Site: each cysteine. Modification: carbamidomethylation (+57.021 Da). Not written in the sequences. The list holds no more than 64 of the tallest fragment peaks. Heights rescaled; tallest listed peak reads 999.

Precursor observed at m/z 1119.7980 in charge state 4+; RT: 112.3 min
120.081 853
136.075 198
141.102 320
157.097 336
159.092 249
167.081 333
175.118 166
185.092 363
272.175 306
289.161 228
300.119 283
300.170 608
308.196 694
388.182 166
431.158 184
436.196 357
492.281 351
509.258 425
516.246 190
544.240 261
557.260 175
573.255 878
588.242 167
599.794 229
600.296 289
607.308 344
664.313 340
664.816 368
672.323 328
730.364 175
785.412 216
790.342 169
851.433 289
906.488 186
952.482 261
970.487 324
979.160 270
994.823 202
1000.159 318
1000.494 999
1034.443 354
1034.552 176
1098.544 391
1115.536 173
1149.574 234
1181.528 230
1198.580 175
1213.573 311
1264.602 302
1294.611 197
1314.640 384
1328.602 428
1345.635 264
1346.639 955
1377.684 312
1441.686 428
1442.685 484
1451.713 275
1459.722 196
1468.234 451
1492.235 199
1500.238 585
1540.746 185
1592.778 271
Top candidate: LWESMSTQAFLPSPPLPSDMLTYTELVLDDQGQLVHM[Oxidation]NR (high, 90%)
Modified residues: oxidation on M37; Molecular formula: C198H307N49O63S3; Monoisotopic mass: 4475.1487 Da; Intensity explained: 66%; Bond coverage: 17 of 38; Protein: Acetyl-CoA carboxylase 1 (ACACA, Q13085); Residues: 1612-1650; Organism: Homo sapiens
Ion assignments: imm(F) = 120.08, imm(Y) = 136.08, int PS-CO = 157.10, imm(W) = 159.09, int PS-H2O = 167.08, y(1)+ = 175.12, int PS = 185.09, a(2)+ = 272.18, y(2)+ = 289.16, int PSD = 300.12, b(2)+ = 300.17, int PPL = 308.20, int STQA = 388.18, int PSDM = 431.16, y(3)+ = 436.20, int PSPPL = 492.28, y(4)-CH4SO+ = 509.26, b(4)+ = 516.25, int PSDML = 544.24, y(4)+ = 573.26, int PPLPSD = 607.31, y(5)+ = 672.32, y(6)+ = 785.41, y(8)-CH4SO+ = 906.49, y(8)+ = 970.49, y(26)+++ = 1000.16, y(26)+++ 13C = 1000.49, y(9)-CH4SO+ = 1034.55, y(9)+ = 1098.54, parent-NH3++++ = 1115.54, y(10)-CH4SO+ = 1149.57, b(10)+ = 1181.53, y(10)+ = 1213.57, y(11)-CH4SO+ = 1264.60, b(11)+ = 1294.61, y(11)+ = 1328.60, y(12)-CH4SO+ = 1377.68, y(12)+ = 1441.69, y(25)-NH3++ = 1442.69, y(13)+ = 1540.75

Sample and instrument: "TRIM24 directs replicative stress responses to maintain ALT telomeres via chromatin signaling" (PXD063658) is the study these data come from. Species sampled: Homo sapiens. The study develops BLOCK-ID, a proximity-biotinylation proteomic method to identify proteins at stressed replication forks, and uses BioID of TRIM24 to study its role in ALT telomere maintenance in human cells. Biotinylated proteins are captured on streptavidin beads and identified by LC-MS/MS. The sample: material: cells; extract: streptavidin pull-down of biotinylated proteins. Proteolytic enzyme: trypsin. Peptides were fragmented with HCD and the spectra were recorded on Orbitrap Fusion Lumos.